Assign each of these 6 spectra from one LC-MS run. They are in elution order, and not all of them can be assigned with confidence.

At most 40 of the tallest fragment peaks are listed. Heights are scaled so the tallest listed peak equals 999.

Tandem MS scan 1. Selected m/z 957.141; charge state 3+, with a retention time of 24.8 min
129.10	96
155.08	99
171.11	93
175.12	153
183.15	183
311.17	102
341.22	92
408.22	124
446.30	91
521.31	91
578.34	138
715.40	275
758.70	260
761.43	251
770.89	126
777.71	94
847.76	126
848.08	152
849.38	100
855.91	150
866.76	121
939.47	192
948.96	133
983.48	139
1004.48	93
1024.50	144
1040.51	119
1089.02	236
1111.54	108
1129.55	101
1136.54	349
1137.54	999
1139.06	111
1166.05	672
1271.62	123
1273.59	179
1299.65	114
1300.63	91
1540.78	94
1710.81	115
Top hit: GLTGPIGPP(ox)GPAGAP(ox)GDKGEAGP(ox)SGPAGPTGAR (very low) / GLTGPIGPP(ox)GPAGAP(ox)GDKGEAGPSGPAGP(ox)TGAR (very low) / GLTGPIGPP(ox)GPAGAP(ox)GDKGEAGPSGP(ox)AGPTGAR (very low)
The doubt is over which residue is modified.
Explained peaks, assuming the first: 175.12 = y1, 983.48 = y11, 1040.51 = y12, 1111.54 = y13, 1710.81 = y19, 855.91 = y19^2, 1089.02 = y25^2, 1137.54 = y26^2, 1166.05 = y27^2, 1299.65 = y30^2, 171.11 = b2, 311.17 = b4-H2O, 408.22 = b5-H2O, 521.31 = b6-H2O, 578.34 = b7-H2O, 155.08 = internal GP

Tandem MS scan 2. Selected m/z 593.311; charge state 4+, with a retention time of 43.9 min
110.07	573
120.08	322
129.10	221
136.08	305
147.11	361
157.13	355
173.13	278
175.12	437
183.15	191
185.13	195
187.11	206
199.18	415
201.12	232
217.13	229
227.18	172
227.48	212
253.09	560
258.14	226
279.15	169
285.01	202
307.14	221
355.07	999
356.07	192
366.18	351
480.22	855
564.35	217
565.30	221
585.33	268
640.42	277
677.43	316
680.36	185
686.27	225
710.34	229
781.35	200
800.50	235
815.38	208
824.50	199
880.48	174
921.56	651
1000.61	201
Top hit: ILQHKDEFN(deam)ADHPFIYIIR (moderate)
Explained peaks: 175.12 = y1, 564.35 = y4, 677.43 = y5, 824.50 = y6, 921.56 = y7, 680.36 = y11^2, 227.18 = b2, 199.18 = a2, 110.07 = immonium H, 120.08 = immonium F, 136.08 = immonium Y

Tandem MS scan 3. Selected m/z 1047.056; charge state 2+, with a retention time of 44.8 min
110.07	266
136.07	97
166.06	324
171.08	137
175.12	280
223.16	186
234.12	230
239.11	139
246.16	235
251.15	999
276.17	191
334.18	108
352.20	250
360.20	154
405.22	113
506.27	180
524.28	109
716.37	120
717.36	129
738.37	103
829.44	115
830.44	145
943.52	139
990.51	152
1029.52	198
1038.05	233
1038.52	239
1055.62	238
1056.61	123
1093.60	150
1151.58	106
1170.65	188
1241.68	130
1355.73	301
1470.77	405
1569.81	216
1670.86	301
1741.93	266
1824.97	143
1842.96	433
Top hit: IHTATVDNAN(deam)LLLQIDNAR (moderate) / IHTATVDNANLLLQ(deam)IDNAR (very low)
The doubt is over which residue is modified.
Explained peaks, assuming the first: 175.12 = y1, 246.16 = y2, 360.20 = y3, 716.37 = y6, 829.44 = y7, 1055.62 = y9, 1170.65 = y10, 1241.68 = y11, 1355.73 = y12, 1470.77 = y13, 1569.81 = y14, 1670.86 = y15, 1741.93 = y16, 1842.96 = y17, 990.51 = y18^2, 251.15 = b2, 352.20 = b3, 524.28 = b5, 738.37 = b7, 1151.58 = b11, 1824.97 = y17-H2O, 334.18 = b3-H2O, 405.22 = b4-H2O, 506.27 = b5-H2O, 223.16 = a2, 1038.05 = precursor-H2O^2, 1038.52 = precursor-NH3^2, 239.11 = internal HT, 110.07 = immonium H

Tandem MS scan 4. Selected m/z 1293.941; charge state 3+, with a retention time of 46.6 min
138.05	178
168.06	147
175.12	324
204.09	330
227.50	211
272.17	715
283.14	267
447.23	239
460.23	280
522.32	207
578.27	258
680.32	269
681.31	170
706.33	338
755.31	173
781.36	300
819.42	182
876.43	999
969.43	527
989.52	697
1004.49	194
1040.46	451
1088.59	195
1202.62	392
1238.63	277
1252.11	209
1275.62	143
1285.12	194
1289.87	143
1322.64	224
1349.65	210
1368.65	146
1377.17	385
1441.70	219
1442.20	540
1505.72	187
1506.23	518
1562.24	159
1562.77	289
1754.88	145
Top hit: YFSDNQLQEGKN(deam)VIGLQMGTNRGASQAGMTGYGMPR via the M+2 peak (low) / YFSDNQLQEGKNVIGLQMGTN(deam)RGASQAGMTGYGMPR via the M+2 peak (very low) / YFSDNQLQEGKNVIGLQMGTNRGASQ(deam)AGMTGYGMPR via the M+2 peak (very low) / YFSDNQLQEGKNVIGLQ(deam)MGTNRGASQAGMTGYGMPR via the M+2 peak (very low)
Protein's organism: Bos taurus
Explained peaks, assuming the first: 175.12 = y1, 272.17 = y2, 460.23 = y4, 680.32 = y6, 781.36 = y7, 969.43 = y9, 1040.46 = y10, 1377.17 = y27^2, 1441.70 = y28^2, 1505.72 = y29^2, 1562.24 = y30^2, 755.31 = b6, 1275.62 = y25-H2O^2, 1368.65 = y27-NH3^2, 283.14 = a2, 1442.20 = y28^2 13C, 1506.23 = y29^2 13C

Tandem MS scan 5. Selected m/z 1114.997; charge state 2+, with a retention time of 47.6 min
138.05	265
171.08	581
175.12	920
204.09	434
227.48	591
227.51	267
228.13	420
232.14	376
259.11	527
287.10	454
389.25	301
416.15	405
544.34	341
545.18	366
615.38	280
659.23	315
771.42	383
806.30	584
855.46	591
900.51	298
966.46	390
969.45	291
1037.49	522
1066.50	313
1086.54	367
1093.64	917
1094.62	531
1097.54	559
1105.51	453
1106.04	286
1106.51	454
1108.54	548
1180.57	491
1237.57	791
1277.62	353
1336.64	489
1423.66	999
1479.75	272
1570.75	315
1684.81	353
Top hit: (+26)-EMEENFSVEAANYQDTIGR (high)
Calculated mass: 2227.9692 Da
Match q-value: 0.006
Protein's organism: Bos taurus
Explained peaks: 175.12 = y1, 232.14 = y2, 966.46 = y8, 1037.49 = y9, 1108.54 = y10, 1237.57 = y11, 1336.64 = y12, 1423.66 = y13, 1570.75 = y14, 1684.81 = y15, 287.10 = b2, 416.15 = b3, 545.18 = b4, 659.23 = b5, 806.30 = b6, 259.11 = a2

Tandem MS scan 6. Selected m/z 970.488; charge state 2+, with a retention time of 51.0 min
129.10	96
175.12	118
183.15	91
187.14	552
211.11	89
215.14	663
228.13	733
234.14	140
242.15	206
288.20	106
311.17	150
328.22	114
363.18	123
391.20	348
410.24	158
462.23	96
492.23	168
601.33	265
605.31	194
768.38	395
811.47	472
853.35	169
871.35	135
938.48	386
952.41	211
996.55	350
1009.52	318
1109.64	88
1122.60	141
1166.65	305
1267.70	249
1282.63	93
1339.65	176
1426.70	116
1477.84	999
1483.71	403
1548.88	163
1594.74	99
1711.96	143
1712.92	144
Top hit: TLLQ(deam)GSGC(cam)LAGIYLEESK (moderate) / TLLQGSGC(cam)LAGIYLEESK via the M+1 peak (very low)
A deamidated peptide is hard to tell from a heavier isotope of the unmodified one.
Protein's organism: Bos taurus
Explained peaks, assuming the first: 234.14 = y2, 492.23 = y4, 605.31 = y5, 768.38 = y6, 938.48 = y8, 1009.52 = y9, 1122.60 = y10, 1282.63 = y11, 1339.65 = y12, 1426.70 = y13, 1483.71 = y14, 215.14 = b2, 328.22 = b3, 129.10 = y1-H2O, 1594.74 = y15-H2O, 187.14 = a2, 242.15 = internal LAG

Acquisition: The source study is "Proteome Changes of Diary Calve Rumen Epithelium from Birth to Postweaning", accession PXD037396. Sample source (organism): Bos taurus. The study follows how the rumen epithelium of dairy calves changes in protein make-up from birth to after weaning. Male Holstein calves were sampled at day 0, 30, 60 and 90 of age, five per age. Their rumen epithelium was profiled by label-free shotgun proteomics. Conditions of this sample: strain: Holstein; material: rumen epithelium. The digesting enzyme was trypsin. Measured on Q Exactive HF (HCD).